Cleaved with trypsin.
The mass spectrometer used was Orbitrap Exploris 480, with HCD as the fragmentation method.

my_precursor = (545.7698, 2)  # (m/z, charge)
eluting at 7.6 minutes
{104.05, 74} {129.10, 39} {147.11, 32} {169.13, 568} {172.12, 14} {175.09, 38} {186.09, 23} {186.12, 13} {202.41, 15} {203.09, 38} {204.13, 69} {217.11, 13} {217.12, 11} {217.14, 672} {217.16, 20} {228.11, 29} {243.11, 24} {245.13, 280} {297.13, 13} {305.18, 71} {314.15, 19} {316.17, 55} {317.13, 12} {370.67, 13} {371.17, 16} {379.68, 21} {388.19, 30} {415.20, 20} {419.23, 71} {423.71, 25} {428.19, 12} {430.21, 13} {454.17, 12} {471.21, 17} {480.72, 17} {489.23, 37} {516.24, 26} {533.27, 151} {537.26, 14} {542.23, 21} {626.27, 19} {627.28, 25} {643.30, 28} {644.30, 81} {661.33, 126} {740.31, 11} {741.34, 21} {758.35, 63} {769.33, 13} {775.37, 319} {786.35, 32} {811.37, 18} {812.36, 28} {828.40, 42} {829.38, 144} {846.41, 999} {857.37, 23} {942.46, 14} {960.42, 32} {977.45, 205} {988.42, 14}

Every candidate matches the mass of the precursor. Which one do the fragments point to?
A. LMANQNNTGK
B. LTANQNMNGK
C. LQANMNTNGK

A (LMANQNNTGK). In terms of matched b and y ions, the counts are 15 for A, 4 for B and 6 for C.

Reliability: 0.99
Matched peaks:
- 147.11: y1
- 204.13: y2
- 305.18: y3
- 419.23: y4
- 533.27: y5
- 661.33: y6
- 775.37: y7
- 388.19: y7 2+
- 846.41: y8
- 423.71: y8 2+
- 977.45: y9
- 489.23: y9 2+
- 245.13: b2
- 316.17: b3
- 430.21: b4
- 129.10: y1-H2O
- 186.12: y2-H2O
- 516.24: y5-NH3
- 644.30: y6-NH3
- 758.35: y7-NH3
- 379.68: y7-NH3 2+
- 828.40: y8-H2O
- 829.38: y8-NH3
- 415.20: y8-NH3 2+
- 960.42: y9-NH3
- 480.72: y9-NH3 2+
- 769.33: b7-NH3
- 217.14: a2
- 537.26: prec-NH3 2+
- 175.09: MA-CO internal
- 186.09: AN internal
- 203.09: MA internal
- 243.11: NQ internal
- 314.15: ANQ internal
- 317.13: MAN internal
- 428.19: ANQN internal
- 104.05: imm. M